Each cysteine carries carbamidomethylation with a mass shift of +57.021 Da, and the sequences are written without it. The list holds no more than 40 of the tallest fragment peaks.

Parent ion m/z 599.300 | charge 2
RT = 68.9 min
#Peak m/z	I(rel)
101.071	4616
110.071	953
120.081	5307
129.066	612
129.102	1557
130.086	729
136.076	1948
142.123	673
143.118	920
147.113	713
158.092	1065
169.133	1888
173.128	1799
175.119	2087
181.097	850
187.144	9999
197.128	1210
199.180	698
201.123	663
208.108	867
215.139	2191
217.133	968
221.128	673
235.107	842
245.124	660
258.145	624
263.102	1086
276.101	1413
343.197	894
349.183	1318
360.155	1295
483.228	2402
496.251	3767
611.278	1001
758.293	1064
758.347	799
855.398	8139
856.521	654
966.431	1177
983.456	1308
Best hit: TIQPFDFSSR 0.99
PTMs: none
Formula: C54H80N14O17
Bonds covered: 7 of 9
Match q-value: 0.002
Protein's organism: Brugia malayi
Peptide ends: one end was not made by the enzyme
Stretches of unproven order: T1-I2
Peak labels: a2+ 187.144 | y7+ 855.398 | imm. F 120.081 | imm. Q 101.071 | y4+ 496.251 | y8-H2O++ 483.228 | b2+ 215.139 | y1+ 175.119 | y3+ 349.183 | y8+ 983.456 | internal-PFD 360.155 | b2-H2O+ 197.128 | y8-NH3+ 966.431 | internal-FD 263.102 | y1-NH3+ 158.092 | y5+ 611.278 | b3+ 343.197 | internal-FS 235.107 | y6+ 758.347 | y2-NH3+ 245.124

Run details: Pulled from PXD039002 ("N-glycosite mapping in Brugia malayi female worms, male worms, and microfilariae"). The specimen is from Brugia malayi. The sample: material: microfilariae; time: microfilariae; treatment: PNGase F deglycosylation in 18O water; extract: total tryptic peptides (no enrichment). Digest: trypsin. Fragment spectra were generated by HCD and measured on Q Exactive.